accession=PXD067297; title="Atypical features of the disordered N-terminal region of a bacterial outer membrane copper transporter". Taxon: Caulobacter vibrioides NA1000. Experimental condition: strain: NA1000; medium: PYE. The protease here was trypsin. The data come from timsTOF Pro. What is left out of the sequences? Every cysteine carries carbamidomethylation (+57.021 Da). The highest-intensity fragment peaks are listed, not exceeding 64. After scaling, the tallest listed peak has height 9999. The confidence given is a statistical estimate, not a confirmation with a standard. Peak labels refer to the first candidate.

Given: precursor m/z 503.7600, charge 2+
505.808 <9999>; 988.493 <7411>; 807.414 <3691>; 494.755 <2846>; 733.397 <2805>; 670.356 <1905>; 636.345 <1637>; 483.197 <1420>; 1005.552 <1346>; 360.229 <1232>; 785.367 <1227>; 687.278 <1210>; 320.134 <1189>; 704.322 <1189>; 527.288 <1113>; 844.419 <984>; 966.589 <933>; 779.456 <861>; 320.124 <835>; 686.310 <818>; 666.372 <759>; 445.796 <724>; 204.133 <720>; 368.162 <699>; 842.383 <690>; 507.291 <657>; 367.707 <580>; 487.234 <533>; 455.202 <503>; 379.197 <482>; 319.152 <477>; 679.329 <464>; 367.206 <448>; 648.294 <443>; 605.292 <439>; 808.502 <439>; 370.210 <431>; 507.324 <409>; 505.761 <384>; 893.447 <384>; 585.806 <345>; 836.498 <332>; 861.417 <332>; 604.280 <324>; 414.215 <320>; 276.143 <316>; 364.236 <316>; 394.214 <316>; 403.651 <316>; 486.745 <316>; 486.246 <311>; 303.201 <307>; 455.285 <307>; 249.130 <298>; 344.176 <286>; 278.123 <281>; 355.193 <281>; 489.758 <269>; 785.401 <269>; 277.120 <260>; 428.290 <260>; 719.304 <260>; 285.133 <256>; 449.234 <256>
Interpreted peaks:
204.133  y2
303.201  y3
319.152  b3-H2O
320.134  b3-NH3
360.229  y4
368.162  internal YFG
483.197  b4-NH3
494.755  precursor-H2O^2
507.291  y5
670.356  y6
686.310  b6-H2O
687.278  b6-NH3
704.322  b6
785.367  b7-H2O
807.414  y7
842.383  b8-H2O
861.417  y8-NH3
Interpretation: QAHYFGVGK
Estimated probability: 99%
Theoretical neutral mass: 1005.5032 Da
Cleavages seen: 6 of 8
Observed mass: 1005.505 Da